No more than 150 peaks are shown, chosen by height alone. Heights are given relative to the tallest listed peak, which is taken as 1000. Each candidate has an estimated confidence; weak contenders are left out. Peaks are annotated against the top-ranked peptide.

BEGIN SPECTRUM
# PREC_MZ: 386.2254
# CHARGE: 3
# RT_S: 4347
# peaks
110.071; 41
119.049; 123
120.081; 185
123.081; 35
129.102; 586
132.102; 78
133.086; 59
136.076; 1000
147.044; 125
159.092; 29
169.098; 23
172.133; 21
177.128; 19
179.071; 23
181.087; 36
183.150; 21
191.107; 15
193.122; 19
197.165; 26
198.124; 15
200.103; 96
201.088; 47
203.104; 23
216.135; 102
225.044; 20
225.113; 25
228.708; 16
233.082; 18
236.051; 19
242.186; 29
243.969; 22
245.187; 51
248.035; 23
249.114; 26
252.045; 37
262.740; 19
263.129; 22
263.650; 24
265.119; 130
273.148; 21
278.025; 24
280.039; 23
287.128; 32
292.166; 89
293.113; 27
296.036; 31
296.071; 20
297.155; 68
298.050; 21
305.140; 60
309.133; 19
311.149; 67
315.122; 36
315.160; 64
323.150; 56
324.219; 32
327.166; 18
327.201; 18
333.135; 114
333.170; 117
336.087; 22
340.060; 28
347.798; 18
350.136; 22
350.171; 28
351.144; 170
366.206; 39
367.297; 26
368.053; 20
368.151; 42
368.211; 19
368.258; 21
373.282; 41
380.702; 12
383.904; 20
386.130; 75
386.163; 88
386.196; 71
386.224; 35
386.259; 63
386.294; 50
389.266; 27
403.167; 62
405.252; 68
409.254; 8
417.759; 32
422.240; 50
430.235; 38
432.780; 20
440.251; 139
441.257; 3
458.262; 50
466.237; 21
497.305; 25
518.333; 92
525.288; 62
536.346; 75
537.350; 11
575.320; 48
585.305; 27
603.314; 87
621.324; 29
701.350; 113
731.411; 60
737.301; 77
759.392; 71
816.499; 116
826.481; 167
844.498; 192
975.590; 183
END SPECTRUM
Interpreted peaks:
m/z 132.102: y1 +L
m/z 245.187: y2 +I
m/z 373.282: y3 +K
m/z 536.346: y4 +Y
m/z 389.266: y6++ +KL
m/z 432.780: y7++ +S
m/z 497.305: y8++ +E
m/z 293.113: b2 +YE
m/z 621.324: b5 +SKL
m/z 518.333: y4-H2O
m/z 975.590: y8-H2O
m/z 603.314: b5-H2O
m/z 265.119: a2
m/z 386.224: p+++
m/z 405.252: KLY internal
m/z 458.262: ESKL internal
m/z 136.076: imm. Y
m/z 537.350: y4 iso1
Suggested sequence: YESKLYKIL (99%)
Modifications: none
Calculated mass: 1155.6540 Da
Mass error: +0.4 ppm
Explained intensity: 29%
Cleavages seen: 7 of 8
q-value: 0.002
Species: Homo sapiens

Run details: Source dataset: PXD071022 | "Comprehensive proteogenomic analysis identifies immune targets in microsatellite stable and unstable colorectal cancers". The sample comes from Homo sapiens. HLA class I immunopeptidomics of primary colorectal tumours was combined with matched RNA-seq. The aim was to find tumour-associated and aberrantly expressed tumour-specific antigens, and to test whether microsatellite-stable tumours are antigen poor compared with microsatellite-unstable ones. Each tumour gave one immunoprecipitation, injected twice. The sample: material: primary tumor tissue (colon); clinical group: colorectal signet ring cell carcinoma; extract: HLA class I peptides (W6/32 immunoprecipitation). Protease: none. Source instrument: Orbitrap Ascend.